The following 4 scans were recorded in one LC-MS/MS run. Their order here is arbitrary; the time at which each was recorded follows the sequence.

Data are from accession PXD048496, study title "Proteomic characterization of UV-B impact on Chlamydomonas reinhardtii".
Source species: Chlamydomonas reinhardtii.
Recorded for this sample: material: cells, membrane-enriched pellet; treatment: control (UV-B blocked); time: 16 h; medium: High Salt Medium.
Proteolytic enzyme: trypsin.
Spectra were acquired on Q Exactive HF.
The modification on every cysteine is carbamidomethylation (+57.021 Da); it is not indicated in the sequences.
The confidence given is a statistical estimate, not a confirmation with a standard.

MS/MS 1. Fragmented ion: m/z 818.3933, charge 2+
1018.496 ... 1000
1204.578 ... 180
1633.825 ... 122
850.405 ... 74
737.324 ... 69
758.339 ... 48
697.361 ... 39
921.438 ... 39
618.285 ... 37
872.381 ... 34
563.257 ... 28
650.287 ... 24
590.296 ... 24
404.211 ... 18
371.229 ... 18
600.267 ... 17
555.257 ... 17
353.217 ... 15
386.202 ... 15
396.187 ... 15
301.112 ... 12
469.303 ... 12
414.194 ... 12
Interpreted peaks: 563.26 y4 | 650.29 y5 | 737.32 y6 | 850.41 y7 | 921.44 y8 | 1018.50 y9 | 1204.58 y10 | 618.29 b6 | 386.20 y3-NH3 | 301.11 b4-H2O | 414.19 b5-H2O | 600.27 b6-H2O
Proposed peptides:
1. GSSSLWPALSSCQQK (99%)
RT (min): 41.9

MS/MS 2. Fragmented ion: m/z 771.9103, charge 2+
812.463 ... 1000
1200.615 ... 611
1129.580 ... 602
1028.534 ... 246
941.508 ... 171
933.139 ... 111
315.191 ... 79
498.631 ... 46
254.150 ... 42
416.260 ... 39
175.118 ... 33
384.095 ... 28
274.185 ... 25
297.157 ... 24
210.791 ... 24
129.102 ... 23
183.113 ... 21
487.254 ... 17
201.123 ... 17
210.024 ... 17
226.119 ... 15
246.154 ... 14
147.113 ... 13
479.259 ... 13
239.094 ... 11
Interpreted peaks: 175.12 y1 | 246.15 y2 | 416.26 y4 | 812.46 y8 | 941.51 y9 | 1028.53 y10 | 1129.58 y11 | 1200.62 y12 | 201.12 b2 | 183.11 b2-H2O | 254.15 b3-H2O
Proposed peptides:
1. VTAAATSEPVAEAVAR (99%)
RT (min): 17.8

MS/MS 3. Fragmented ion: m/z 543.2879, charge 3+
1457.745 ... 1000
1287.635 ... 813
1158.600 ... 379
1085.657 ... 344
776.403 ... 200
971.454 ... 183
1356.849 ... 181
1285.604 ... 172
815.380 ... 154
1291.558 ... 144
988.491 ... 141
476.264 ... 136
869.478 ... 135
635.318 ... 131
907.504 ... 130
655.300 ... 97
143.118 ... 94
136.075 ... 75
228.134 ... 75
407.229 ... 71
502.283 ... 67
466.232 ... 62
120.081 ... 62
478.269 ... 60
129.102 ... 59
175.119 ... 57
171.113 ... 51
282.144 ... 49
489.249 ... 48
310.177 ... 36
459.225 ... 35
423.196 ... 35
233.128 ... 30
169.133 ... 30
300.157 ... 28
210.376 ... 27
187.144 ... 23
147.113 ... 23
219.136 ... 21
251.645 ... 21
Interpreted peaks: 175.12 y1 | 502.28 y4 | 251.65 y4 2+ | 466.23 y8 2+ | 988.49 y9 | 1158.60 y11 | 1287.64 y12 | 1457.75 y14 | 171.11 b2 | 228.13 b3 | 300.16 y5-H2O 2+ | 815.38 y7-NH3 | 971.45 y9-NH3 | 635.32 y12-H2O 2+ | 143.12 a2
Proposed peptides:
1. GLGLEAVGVNTDNRGR (99%)
RT (min): 23.2

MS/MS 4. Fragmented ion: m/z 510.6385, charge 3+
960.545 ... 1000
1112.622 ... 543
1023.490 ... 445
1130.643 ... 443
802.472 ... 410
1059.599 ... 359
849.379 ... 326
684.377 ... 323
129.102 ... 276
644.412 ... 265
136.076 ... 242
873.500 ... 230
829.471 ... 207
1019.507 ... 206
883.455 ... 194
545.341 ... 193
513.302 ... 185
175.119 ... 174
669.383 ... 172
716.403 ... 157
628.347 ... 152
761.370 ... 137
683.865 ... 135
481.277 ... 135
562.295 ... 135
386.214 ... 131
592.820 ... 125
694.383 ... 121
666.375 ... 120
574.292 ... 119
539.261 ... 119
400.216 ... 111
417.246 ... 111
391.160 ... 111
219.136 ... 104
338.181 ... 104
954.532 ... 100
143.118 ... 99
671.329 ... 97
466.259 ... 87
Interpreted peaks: 175.12 y1 | 417.25 y3 | 545.34 y4 | 644.41 y5 | 802.47 y7 | 873.50 y8 | 960.55 y9 | 1059.60 y10 | 1130.64 y11 | 400.22 y3-NH3 | 1112.62 y11-H2O | 669.38 b14-H2O 2+
Proposed peptides:
1. KATVAVSAGTVKELR (99%)
RT (min): 13.2